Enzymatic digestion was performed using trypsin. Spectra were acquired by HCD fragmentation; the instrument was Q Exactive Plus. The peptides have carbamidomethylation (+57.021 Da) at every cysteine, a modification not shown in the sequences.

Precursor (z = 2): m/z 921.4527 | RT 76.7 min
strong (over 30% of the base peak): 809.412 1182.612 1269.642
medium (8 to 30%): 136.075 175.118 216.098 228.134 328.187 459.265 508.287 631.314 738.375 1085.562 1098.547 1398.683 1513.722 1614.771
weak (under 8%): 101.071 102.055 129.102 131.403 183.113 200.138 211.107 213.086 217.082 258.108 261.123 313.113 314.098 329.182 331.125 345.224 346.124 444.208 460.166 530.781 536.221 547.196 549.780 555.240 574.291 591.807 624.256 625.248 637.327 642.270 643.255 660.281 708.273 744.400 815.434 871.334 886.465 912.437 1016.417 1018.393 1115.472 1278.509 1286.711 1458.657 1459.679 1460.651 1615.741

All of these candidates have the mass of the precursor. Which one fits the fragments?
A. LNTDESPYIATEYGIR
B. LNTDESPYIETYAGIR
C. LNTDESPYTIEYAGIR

A, i.e. LNTDESPYIATEYGIR. For the b and y ions, the match counts are 17 for A, 14 for B and 13 for C.

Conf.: 0.99
Peak assignments: 175.118 -> y1; 345.224 -> y3; 508.287 -> y4; 637.327 -> y5; 738.375 -> y6; 809.412 -> y7; 1085.562 -> y9; 1182.612 -> y10; 591.807 -> y10++; 1269.642 -> y11; 1398.683 -> y12; 1513.722 -> y13; 1614.771 -> y14; 228.134 -> b2; 329.182 -> b3; 444.208 -> b4; 660.281 -> b6; 211.107 -> b2-NH3; 555.240 -> b5-H2O; 642.270 -> b6-H2O; 643.255 -> b6-NH3; 200.138 -> a2; 912.437 -> prec-H2O++; 216.098 -> int NT; 217.082 -> int TD; 261.123 -> int PY; 313.113 -> int NTD-H2O; 331.125 -> int NTD; 346.124 -> int TDE; 460.166 -> int NTDE; 102.055 -> imm(E); 136.075 -> imm(Y)